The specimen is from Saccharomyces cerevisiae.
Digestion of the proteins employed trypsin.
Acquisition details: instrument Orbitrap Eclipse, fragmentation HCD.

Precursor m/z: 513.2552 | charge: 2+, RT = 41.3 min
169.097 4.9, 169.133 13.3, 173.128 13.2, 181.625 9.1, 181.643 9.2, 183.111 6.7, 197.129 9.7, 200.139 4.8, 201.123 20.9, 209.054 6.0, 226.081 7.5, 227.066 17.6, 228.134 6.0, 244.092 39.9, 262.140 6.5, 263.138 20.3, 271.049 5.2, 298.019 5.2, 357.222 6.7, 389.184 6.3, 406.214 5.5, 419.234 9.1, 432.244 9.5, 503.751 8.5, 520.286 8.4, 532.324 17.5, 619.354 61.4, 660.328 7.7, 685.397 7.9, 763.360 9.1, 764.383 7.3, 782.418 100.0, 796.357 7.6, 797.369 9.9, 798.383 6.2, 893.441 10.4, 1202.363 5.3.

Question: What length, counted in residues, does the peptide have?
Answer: It contains 8 residues.

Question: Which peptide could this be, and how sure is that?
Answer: DQYSLRPF, probability 0.99

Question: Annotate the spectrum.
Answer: 782.418 -> y6, 619.354 -> y5, 244.092 -> b2, 201.123 -> int(SL), 263.138 -> y2, 227.066 -> b2-17, 532.324 -> y4, 173.128 -> int(SL-28), 893.441 -> y7-17, 419.234 -> y3, 520.286 -> int(YSLR), 226.081 -> b2-18, 357.222 -> int(SLR), 183.111 -> int(SL-18)

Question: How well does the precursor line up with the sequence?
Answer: m/z (calc) = 513.2562; error = -1.9 ppm.